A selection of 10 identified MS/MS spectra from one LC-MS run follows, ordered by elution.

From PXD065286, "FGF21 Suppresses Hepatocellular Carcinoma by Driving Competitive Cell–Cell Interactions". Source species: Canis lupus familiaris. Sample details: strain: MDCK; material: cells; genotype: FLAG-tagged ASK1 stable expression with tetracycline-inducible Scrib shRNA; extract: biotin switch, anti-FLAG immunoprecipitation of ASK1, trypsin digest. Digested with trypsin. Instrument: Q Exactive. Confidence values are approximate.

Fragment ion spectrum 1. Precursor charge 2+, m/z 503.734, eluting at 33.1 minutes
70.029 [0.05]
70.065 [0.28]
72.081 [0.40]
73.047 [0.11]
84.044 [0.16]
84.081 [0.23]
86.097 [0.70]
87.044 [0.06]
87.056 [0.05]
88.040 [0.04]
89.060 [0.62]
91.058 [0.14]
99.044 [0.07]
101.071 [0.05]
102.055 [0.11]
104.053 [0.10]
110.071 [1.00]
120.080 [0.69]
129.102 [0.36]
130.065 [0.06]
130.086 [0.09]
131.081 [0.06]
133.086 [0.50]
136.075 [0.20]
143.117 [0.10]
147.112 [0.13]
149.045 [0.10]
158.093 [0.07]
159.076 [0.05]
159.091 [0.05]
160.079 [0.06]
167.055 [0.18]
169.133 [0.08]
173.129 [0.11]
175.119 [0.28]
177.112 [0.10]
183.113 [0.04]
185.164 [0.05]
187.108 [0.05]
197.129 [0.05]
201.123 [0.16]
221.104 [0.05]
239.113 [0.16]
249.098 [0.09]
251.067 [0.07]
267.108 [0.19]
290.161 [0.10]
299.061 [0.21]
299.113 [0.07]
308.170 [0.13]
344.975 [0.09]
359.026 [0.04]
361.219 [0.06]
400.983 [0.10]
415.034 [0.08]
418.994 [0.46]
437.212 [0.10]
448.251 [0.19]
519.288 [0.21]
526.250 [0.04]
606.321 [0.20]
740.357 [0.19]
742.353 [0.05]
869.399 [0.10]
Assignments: 72.081: imm(V), 84.044: imm(E-H2O), 86.097: imm(L/I), 102.055: imm(E), 110.071: imm(H), 120.080: imm(F), 158.093: y1-NH3, 175.119: y1, 239.113: a2, 249.098: b2-H2O, 267.108: b2, 740.357: y6, 869.399: y7
Leading candidate: HEGVFIC[+45.9877]R
Assignment confidence: strong
Neutral mass: 1005.453 Da

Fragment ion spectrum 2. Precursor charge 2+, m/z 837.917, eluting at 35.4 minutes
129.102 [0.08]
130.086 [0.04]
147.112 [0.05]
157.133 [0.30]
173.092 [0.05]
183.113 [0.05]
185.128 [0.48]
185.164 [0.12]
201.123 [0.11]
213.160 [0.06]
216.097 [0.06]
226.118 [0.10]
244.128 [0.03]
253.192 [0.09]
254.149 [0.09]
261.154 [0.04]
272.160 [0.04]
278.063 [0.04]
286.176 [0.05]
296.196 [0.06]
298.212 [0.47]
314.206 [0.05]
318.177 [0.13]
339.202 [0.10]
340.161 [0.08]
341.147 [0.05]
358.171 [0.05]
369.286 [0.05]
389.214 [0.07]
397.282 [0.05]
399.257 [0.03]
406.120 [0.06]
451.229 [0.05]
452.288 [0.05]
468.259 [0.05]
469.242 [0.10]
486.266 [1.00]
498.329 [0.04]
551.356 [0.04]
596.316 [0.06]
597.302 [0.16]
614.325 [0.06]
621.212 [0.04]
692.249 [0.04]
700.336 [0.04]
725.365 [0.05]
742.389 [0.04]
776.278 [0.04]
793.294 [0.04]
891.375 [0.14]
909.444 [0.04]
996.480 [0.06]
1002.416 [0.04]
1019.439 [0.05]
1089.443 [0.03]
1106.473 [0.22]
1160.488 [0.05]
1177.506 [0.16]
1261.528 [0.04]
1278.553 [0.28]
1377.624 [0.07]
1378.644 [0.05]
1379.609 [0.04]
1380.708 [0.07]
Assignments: 129.102: y1-H2O, 130.086: y1-NH3, 147.112: y1, 157.133: a2, 173.092: internal TA, 183.113: internal VT-H2O, 185.128: b2, 185.164: internal LV-CO, 201.123: internal VT, 213.160: internal LV, 216.097: internal SQ, 226.118: internal QP, 244.128: y2-NH3, 254.149: internal VTA-H2O, 261.154: y2, 272.160: internal VTA, 278.063: internal QC[+45.9877], 296.196: internal LVT-H2O, 298.212: b3, 314.206: internal LVT, 318.177: y3, 340.161: internal PAGN, 369.286: a4, 389.214: y4, 397.282: b4, 406.120: internal QC[+45.9877]Q, 469.242: y5-NH3, 486.266: y5, 498.329: b5, 551.356: b6-H2O, 597.302: y6-NH3, 614.325: y6, 742.389: y7, 891.375: y8, 1002.416: y9-NH3, 1019.439: y9, 1089.443: y10-NH3, 1106.473: y10, 1160.488: y11-NH3, 1177.506: y11, 1261.528: y12-NH3, 1278.553: y12, 1377.624: y13
Leading candidate: ALLVTASQC[+45.9877]QQPAGNK
Assignment confidence: strong
Neutral mass: 1673.819 Da

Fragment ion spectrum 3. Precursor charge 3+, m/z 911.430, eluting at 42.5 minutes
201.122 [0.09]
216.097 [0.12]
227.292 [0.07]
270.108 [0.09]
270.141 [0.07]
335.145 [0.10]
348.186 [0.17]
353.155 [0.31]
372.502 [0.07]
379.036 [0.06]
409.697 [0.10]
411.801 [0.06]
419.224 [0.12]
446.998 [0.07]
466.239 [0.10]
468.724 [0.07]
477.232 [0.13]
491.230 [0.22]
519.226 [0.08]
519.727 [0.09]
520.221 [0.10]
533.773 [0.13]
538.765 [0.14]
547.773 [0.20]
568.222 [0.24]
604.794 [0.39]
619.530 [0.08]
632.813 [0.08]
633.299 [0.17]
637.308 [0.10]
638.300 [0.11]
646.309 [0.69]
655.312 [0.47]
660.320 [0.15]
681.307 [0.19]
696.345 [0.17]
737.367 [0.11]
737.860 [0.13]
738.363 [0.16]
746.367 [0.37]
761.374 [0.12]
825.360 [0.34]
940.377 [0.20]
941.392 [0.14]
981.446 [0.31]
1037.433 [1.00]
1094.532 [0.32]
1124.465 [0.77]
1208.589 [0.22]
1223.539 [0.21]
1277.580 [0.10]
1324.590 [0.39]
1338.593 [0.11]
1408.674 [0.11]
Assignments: 201.122: internal TV, 216.097: b2, 270.108: internal PDG, 335.145: b3-H2O, 348.186: y4, 353.155: b3, 409.697: b8^2, 419.224: y5, 466.239: b4, 491.230: b9^2, 519.226: y11^2, 519.727: y11^2+i, 538.765: b10-H2O^2, 547.773: b10^2, 568.222: y6, 604.794: b11^2, 646.309: b12-H2O^2, 655.312: b12^2, 660.320: b6, 681.307: y7, 696.345: b13-NH3^2, 746.367: b14-H2O^2, 761.374: b7, 825.360: y9, 940.377: y10, 981.446: b9, 1037.433: y11, 1094.532: b10, 1124.465: y12, 1208.589: b11, 1223.539: y13, 1324.590: y14, 1408.674: b13
Leading candidate: TNHIGHTGYLNTVTVSPDGSLC[+45.9877]ASGGK
Assignment confidence: strong
Neutral mass: 2731.268 Da

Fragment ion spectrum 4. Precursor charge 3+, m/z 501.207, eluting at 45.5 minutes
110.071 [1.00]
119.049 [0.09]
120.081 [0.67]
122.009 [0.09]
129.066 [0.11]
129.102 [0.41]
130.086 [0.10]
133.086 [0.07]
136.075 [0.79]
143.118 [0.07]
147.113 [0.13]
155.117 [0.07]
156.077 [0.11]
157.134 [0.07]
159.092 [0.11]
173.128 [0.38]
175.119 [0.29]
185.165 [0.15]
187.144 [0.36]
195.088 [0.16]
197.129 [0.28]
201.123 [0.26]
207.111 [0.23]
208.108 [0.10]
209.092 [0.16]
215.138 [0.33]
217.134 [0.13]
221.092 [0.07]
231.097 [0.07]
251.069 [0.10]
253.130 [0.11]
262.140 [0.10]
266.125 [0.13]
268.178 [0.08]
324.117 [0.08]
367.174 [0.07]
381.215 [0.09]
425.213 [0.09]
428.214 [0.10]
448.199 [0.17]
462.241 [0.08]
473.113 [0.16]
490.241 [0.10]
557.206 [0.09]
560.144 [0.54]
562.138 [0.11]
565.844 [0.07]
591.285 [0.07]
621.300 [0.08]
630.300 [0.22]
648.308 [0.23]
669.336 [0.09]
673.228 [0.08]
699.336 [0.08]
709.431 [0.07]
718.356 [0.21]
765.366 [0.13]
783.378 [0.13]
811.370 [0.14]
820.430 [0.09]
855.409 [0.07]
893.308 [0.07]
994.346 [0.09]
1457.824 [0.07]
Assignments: 110.071: imm(H), 136.075: imm(Y), 175.119: y1, 215.138: a2, 266.125: internal AGH, 324.117: y2, 367.174: internal AGHT, 473.113: y3, 490.241: b5-H2O, 557.206: y9-H2O^2, 560.144: y4, 591.285: b6-H2O, 648.308: b7-H2O, 673.228: y5, 811.370: b8-H2O, 893.308: y7
Leading candidate: ELAGHTGYLSC[+45.9877]C[+45.9877]R
Assignment confidence: strong
Neutral mass: 1500.599 Da

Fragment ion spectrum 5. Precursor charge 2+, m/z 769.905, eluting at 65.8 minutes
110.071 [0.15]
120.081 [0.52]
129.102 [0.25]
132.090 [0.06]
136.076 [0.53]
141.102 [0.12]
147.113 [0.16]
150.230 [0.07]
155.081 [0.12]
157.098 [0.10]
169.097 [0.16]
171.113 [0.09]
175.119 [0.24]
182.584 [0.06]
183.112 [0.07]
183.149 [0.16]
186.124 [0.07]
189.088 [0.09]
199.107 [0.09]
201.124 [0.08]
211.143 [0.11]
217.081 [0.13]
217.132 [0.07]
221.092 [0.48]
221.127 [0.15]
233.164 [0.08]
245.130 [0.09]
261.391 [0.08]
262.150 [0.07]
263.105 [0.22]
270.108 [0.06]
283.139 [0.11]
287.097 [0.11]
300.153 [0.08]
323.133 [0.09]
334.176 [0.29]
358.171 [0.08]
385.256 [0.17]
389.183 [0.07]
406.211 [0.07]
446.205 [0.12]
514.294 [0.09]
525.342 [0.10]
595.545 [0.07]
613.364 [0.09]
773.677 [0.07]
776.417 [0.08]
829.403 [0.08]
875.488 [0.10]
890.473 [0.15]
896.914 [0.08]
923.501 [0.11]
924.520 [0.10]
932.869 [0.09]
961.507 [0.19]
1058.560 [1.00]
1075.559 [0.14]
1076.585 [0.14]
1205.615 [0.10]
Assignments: 120.081: imm(F), 136.076: imm(Y), 141.102: internal PA-CO, 169.097: internal PA, 171.113: internal GL, 221.092: b2, 283.139: internal PAN, 334.176: b3, 385.256: y3, 446.205: internal PANY, 514.294: y4, 613.364: y5, 776.417: y6, 890.473: y7, 961.507: y8, 1058.560: y9, 1205.615: y10
Leading candidate: YGLFPANYVELRP
Assignment confidence: very strong
Neutral mass: 1537.795 Da

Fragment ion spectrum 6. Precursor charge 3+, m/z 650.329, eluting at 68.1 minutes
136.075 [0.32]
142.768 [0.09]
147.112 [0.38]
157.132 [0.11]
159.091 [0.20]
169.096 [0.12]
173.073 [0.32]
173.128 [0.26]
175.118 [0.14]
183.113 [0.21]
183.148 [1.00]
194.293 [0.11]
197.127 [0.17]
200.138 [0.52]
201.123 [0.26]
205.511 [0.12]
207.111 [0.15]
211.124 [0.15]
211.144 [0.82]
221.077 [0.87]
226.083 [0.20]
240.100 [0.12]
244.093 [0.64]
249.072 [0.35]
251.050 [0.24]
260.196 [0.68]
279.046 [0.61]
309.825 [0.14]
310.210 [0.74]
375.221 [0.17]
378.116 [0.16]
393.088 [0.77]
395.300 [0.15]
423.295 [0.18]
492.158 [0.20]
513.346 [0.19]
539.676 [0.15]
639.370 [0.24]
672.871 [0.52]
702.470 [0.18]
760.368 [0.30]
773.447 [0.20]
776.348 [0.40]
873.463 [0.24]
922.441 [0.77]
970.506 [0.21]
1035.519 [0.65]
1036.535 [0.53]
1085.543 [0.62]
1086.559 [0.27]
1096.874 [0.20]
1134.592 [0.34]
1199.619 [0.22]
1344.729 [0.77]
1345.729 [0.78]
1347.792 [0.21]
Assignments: 147.112: y1, 221.077: a2, 249.072: b2, 260.196: y2, 310.210: internal PIV, 375.221: y3, 378.116: b3, 393.088: internal C[+45.9877]EN, 423.295: internal IPIV, 492.158: b4, 672.871: y12^2, 773.447: y7, 922.441: y8, 1035.519: y9, 1134.592: y10, 1344.729: y12, 1345.729: y12+i
Leading candidate: VC[+45.9877]ENIPIVLC[+45.9877]GNKVDIK
Assignment confidence: strong
Neutral mass: 1947.965 Da

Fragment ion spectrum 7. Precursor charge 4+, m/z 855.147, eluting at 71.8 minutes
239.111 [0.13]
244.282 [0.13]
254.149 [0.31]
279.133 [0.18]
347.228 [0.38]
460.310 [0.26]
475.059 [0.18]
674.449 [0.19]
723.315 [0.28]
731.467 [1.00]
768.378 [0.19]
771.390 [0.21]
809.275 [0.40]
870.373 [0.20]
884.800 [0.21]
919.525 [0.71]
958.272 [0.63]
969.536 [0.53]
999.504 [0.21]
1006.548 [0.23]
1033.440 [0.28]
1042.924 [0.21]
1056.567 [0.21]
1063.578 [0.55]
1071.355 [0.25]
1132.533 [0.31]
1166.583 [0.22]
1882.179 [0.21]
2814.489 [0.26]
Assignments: 239.111: internal TH, 347.228: y3, 460.310: y4, 674.449: y6, 731.467: y7, 809.275: b7, 919.525: y9, 958.272: b8, 999.504: y21-NH3^2, 1006.548: y10, 1063.578: y11, 1071.355: b9
Leading candidate: KEAESC[+45.9877]DC[+45.9877]LQGFQLTHSLGGGTGSGMGTLLISK
Assignment confidence: strong
Neutral mass: 3416.559 Da

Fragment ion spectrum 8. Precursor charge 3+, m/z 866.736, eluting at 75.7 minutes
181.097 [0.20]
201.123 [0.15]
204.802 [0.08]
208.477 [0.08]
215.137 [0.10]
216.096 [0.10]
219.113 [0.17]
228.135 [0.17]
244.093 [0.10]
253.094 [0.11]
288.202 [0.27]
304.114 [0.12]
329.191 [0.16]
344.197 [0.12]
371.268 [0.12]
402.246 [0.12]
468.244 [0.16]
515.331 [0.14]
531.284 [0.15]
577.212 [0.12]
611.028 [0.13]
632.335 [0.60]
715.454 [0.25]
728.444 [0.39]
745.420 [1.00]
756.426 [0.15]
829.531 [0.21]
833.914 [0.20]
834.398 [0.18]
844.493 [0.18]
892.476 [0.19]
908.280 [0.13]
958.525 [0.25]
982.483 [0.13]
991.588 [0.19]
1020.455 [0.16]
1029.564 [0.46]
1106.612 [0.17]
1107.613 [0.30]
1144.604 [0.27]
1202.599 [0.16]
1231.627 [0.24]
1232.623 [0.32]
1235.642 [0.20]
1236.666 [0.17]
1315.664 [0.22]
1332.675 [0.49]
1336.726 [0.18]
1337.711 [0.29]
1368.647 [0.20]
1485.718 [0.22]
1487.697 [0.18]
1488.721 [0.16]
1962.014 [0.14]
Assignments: 228.135: b2, 288.202: y2, 304.114: internal TSD, 531.284: y4, 632.335: y5, 745.420: y6, 844.493: y7, 908.280: b8-H2O, 958.525: y8, 1029.564: y9, 1144.604: y10, 1231.627: y11, 1232.623: y11+i, 1315.664: y12-NH3, 1332.675: y12
Leading candidate: LNEDM[+15.9949]AC[+45.9877]SVAGITSDANVLTNELR
Assignment confidence: strong
Neutral mass: 2597.186 Da

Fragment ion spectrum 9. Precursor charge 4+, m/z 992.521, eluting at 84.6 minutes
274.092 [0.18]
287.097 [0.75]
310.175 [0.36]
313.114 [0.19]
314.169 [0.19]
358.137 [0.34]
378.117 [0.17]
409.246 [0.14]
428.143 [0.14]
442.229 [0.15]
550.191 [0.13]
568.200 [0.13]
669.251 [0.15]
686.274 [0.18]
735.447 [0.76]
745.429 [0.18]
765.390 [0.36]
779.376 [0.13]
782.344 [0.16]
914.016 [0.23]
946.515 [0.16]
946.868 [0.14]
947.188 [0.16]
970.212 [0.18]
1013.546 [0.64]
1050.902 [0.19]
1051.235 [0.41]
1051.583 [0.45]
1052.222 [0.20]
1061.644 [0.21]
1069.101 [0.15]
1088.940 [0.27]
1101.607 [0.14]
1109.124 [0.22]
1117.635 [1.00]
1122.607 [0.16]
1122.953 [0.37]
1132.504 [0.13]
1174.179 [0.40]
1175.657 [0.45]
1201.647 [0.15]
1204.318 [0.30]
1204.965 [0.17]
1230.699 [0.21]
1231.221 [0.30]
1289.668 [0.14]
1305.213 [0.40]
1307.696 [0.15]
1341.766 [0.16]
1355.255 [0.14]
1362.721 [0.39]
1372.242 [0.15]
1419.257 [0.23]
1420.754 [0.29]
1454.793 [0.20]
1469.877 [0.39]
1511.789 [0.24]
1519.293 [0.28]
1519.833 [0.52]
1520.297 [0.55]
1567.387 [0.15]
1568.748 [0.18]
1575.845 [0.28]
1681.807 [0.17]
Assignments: 287.097: b3, 310.175: y2, 314.169: internal LEA, 358.137: b4, 378.117: internal LDC[+45.9877], 409.246: y3, 428.143: b5-NH3, 442.229: internal PTDK, 686.274: b8-H2O, 735.447: y12^2, 745.429: y19^3, 946.515: y24^3, 970.212: y25^3, 1050.902: y27^3, 1051.235: y27^3+i, 1069.101: y18^2, 1109.124: y19-NH3^2, 1117.635: y19^2, 1174.179: y20^2, 1230.699: y21^2, 1305.213: y22^2, 1341.766: y11, 1362.721: y23^2, 1419.257: y24^2, 1454.793: y25^2, 1469.877: y12, 1519.293: y26^2, 1575.845: y27^2
Leading candidate: DGNASGTTLLEALDC[+45.9877]ILPPTRPTDKPLRLPLQDVYK
Assignment confidence: strong
Neutral mass: 3966.055 Da

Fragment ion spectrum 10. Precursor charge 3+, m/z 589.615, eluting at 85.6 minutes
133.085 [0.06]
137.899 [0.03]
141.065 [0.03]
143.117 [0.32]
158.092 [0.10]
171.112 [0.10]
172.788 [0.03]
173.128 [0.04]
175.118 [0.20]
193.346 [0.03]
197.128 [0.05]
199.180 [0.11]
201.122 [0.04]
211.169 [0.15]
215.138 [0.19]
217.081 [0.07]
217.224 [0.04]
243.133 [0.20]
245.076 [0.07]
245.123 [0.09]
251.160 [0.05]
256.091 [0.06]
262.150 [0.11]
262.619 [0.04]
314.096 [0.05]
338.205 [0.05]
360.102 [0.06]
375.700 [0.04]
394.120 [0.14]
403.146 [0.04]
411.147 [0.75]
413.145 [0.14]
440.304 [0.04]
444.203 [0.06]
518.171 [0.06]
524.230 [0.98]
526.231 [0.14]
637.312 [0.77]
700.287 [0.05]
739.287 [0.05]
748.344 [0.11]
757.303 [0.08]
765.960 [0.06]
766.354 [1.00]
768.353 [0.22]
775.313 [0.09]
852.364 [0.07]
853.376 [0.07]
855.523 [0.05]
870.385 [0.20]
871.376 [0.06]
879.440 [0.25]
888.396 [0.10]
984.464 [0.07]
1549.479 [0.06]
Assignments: 143.117: a2, 158.092: y1-NH3, 171.112: b2, 173.128: internal SL-CO, 175.118: y1, 201.122: internal SL, 215.138: internal IE-CO, 217.081: internal TD, 243.133: internal IE, 245.076: internal DE, 245.123: y2-NH3, 262.150: y2, 262.619: y4^2, 360.102: internal DED, 394.120: y3-NH3, 403.146: internal GTDE, 411.147: y3, 444.203: b5, 524.230: y4, 637.312: y5, 748.344: y6-H2O, 757.303: b8-H2O, 766.354: y6, 775.313: b8, 870.385: b9-H2O, 879.440: y7, 888.396: b9
Leading candidate: GLGTDEDSLIEIIC[+45.9877]SR
Assignment confidence: strong
Neutral mass: 1765.823 Da